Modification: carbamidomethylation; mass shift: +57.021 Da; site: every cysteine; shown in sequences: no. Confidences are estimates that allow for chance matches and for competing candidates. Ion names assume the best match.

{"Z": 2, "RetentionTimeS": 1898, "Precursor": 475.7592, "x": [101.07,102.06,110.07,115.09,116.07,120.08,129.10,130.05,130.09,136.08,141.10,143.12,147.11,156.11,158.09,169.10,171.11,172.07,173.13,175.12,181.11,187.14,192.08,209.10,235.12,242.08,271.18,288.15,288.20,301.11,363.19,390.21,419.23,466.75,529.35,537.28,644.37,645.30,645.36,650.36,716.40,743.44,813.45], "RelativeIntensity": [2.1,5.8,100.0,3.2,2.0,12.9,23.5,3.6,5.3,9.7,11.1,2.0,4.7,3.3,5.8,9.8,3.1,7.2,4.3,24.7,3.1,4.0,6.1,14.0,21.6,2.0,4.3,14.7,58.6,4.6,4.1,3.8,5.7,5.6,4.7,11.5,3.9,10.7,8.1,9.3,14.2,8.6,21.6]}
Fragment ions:
175.12 y1
288.20 y2
645.36 y5
716.40 y6
813.45 y7
235.12 b2
158.09 y1-NH3
271.18 y2-NH3
288.15 b3-H2O
645.30 b6-H2O
466.75 precursor-H2O^2+
141.10 int PA-CO
169.10 int PA
102.06 E immonium
110.07 H immonium
Peptide matches:
* HPALEDLR - 0.99
Formula: C41H67N13O13
Calculated mass: 949.4981 Da
Error: +6.0 ppm
Share of listed intensity explained: 65%
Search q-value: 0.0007
Source protein: Apolipoprotein A-I (APOA1, A0A9L0RR06)
Organism: Equus caballus
Observed mass: 949.504 Da
Termini: one end was not made by the enzyme
Order not shown by the fragments: L4-D6

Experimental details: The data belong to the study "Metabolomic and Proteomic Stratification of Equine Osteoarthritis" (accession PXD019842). The sample under study is from Equus caballus. Proteins were subjected to digestion with trypsin. Spectra from Q Exactive.